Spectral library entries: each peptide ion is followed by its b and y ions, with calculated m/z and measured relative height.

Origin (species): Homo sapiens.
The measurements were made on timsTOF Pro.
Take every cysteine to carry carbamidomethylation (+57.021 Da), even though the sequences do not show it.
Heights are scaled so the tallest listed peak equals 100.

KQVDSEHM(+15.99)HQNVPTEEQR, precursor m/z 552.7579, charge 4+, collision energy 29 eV
281.135 3 y4^2
303.178 13 y2
356.229 9 b3
380.185 15 y6^2
412.698 7 b7^2
429.719 8 y7^2
432.220 1 y3
471.256 11 b4
486.216 10 b8^2
554.746 9 b9^2
558.288 6 b5
561.263 26 y4
618.775 19 b10^2
619.300 8 y10^2
662.310 38 y5
675.796 27 b11^2
687.331 20 b6
692.817 10 y11^2
725.331 21 b12^2
759.363 100 y6
761.347 5 y12^2
824.381 3 b14^2
824.390 1 b7
858.432 9 y7
953.423 9 b16^2
971.425 1 b8
972.474 11 y8
1108.484 5 b9

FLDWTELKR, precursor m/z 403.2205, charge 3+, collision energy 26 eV
303.214 19 y2
416.298 38 y3
416.737 30 y6^2
474.251 85 y7^2
545.341 71 y4
646.388 100 y5
832.468 33 y6

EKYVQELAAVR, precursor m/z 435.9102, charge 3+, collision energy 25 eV
258.145 81 b2
345.224 100 y3
416.262 100 y4
421.208 25 b3
520.277 81 b4
529.346 34 y5
648.335 65 b5
658.388 42 y6
777.378 47 b6
786.447 48 y7
890.462 44 b7
1048.579 26 y9

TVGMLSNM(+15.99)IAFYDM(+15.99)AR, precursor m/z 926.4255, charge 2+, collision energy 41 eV
201.123 69 b2
258.145 67 b3
389.185 57 b4
393.191 47 y3
502.269 19 b5
508.218 26 y4
589.301 28 b6
671.282 100 y5
703.344 13 b7
818.350 37 y6
850.380 45 b8
889.387 58 y7
963.464 26 b9
1002.471 17 y8
1034.501 12 b10
1149.507 23 y9
1263.550 6 y10
1350.582 26 y11
1463.666 6 y12

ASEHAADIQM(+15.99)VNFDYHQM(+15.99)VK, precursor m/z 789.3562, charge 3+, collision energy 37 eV
246.181 72 y2
393.217 39 y3
425.178 64 b4
462.215 71 b9^2
496.215 80 b5
521.275 59 y4
535.732 83 b10^2
542.250 82 y8^2
567.252 83 b6
599.271 64 y9^2
648.806 37 y10^2
658.334 16 y5
682.279 81 b7
715.822 73 b13^2
795.363 80 b8
821.397 63 y6
900.408 64 y14^2
923.422 63 b9
936.424 100 y7
971.445 68 y16^2
1070.457 46 b10
1083.493 14 y8
1110.478 43 b19^2
1197.536 54 y9

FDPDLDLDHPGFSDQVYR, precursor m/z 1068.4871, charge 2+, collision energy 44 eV
263.103 50 b2
338.182 54 y2
475.182 41 b4
565.309 41 y4
680.336 22 y5
703.293 44 b6
767.368 61 y6
816.377 15 b7
914.437 59 y7
931.404 25 b8
971.458 6 y8
1068.463 32 b9
1068.511 100 y9
1205.570 19 y10
1320.597 65 y11

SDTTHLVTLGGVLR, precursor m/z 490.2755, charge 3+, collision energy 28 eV
288.203 19 y2
444.293 5 y4
501.314 100 y5
542.221 54 b5
614.398 23 y6
655.305 9 b6
691.394 19 y13^2
715.446 19 y7
754.373 20 b7
814.515 13 y8
855.421 8 b8
927.599 7 y9
1064.657 24 y10

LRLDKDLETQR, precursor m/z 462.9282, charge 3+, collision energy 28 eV
270.192 27 b2
303.178 11 y2
313.703 29 b5^2
371.216 22 b6^2
404.225 58 y3
492.280 21 b8^2
498.303 100 b4
533.268 51 y4
559.296 3 y9^2
626.398 14 b5
646.352 45 y5
741.425 23 b6
761.379 28 y6
889.474 10 y7
1004.501 3 y8

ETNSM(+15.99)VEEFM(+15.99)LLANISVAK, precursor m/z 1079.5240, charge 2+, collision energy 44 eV
218.150 80 y2
317.218 47 y3
404.250 62 y4
432.173 77 b4
517.334 42 y5
579.208 52 b5
631.377 60 y6
678.276 43 b6
702.414 100 y7
807.319 35 b7
815.499 50 y8
928.583 64 y9
936.362 56 b8
1075.618 23 y10
1083.430 10 b9
1222.686 21 y11
1230.465 63 b10
1351.729 31 y12
1456.633 47 b12
1480.772 24 y13
1527.671 41 b13
1579.840 10 y14
1641.714 10 b14

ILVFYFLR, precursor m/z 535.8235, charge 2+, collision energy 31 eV
326.244 67 b3
435.271 18 y3
598.335 75 y4
745.403 56 y5
844.472 100 y6
957.556 37 y7